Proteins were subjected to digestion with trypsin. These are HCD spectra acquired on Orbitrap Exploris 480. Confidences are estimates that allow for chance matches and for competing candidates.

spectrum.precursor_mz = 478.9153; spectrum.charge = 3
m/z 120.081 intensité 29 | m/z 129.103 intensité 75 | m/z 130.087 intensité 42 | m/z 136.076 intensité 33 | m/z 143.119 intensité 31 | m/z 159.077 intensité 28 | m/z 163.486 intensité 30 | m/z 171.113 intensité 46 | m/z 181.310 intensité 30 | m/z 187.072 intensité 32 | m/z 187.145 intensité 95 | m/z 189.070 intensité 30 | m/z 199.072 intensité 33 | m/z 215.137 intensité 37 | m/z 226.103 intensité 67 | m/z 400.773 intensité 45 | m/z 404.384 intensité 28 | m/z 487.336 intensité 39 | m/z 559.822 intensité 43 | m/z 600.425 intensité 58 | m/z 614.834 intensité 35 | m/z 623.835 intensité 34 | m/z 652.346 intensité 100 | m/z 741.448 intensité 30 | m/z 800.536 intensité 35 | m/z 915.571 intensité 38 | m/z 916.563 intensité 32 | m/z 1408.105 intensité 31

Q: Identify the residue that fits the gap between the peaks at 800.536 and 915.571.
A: A residue mass of 115.027, that of aspartate (D), matches the observed gap of 115.035.

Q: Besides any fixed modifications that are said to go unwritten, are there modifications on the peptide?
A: No, there is none to report.

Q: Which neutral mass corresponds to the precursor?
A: Neutral mass = 3 × (m/z − 1.00728) = 1433.724 Da.

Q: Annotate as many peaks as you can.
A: 487.336 y4, 600.425 y5, 800.536 y7, 400.773 y7(2+), 915.571 y8, 623.835 y11(2+), 652.346 y12(2+), 189.070 b2, 129.103 y1-H2O, 130.087 y1-NH3, 614.834 y11-H2O(2+)

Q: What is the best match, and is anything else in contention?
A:
#1 MGESDDSILRLAK 0.99

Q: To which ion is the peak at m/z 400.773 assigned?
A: Ion: y7(2+). m/z: 400.773. Corresponds to the last 7 residues (SILRLAK), charge 2+.

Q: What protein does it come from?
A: 40S ribosomal protein S21 (rps21, A0A803T1Q3, Anolis carolinensis), residues 62 to 74; number of other genes with the same peptide: 1.

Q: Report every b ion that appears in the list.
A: b2.